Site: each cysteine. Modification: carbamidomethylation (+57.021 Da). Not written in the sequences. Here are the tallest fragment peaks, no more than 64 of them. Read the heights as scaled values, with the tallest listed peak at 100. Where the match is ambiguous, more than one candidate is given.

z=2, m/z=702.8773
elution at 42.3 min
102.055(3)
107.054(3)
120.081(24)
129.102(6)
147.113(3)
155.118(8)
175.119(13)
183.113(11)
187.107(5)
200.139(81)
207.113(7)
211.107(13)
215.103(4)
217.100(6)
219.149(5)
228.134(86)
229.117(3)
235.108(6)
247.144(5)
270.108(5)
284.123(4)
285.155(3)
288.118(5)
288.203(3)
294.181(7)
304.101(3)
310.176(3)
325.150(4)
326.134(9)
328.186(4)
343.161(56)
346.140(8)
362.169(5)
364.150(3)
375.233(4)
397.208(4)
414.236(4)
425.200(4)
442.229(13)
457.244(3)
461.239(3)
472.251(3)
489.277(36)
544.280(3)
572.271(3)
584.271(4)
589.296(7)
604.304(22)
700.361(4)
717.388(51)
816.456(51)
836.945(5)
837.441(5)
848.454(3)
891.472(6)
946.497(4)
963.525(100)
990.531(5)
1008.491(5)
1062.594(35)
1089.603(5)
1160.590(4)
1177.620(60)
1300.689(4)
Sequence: NLDVFVLDNSLR (99%)
Calculated monoisotopic mass: 1403.7409 Da; Mass error: -0.6 ppm; Cleavages seen: 10 of 11; Precursor neutral mass: 1403.740 Da
Explained peaks: {"175.119": "y(1) +R", "288.203": "y(2) +L", "375.233": "y(3) +S", "489.277": "y(4) +N", "604.304": "y(5) +D", "717.388": "y(6) +L", "816.456": "y(7) +V", "963.525": "y(8) +F", "1062.594": "y(9) +V", "1177.620": "y(10) +D", "228.134": "b(2) +NL", "343.161": "b(3) +D", "442.229": "b(4) +V", "589.296": "b(5) +F", "472.251": "y(4)-NH3", "700.361": "y(6)-NH3", "946.497": "y(8)-NH3", "1160.590": "y(10)-NH3", "211.107": "b(2)-NH3", "325.150": "b(3)-H2O", "326.134": "b(3)-NH3", "425.200": "b(4)-NH3", "572.271": "b(5)-NH3", "200.139": "a(2)", "414.236": "a(4)", "187.107": "DV-CO internal", "215.103": "DV internal", "219.149": "VF-CO internal", "229.117": "LD internal", "247.144": "VF internal", "328.186": "LDV internal", "362.169": "DVF internal", "461.239": "DVFV internal", "120.081": "immonium F"}

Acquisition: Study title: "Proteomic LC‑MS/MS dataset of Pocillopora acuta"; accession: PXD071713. The sample derives from Pocillopora acuta. Sample details: material: whole larvae (pool of 10); time: stage 4 settler. The protease used was trypsin. Instrument used: Q Exactive HF. Fragmentation used: HCD.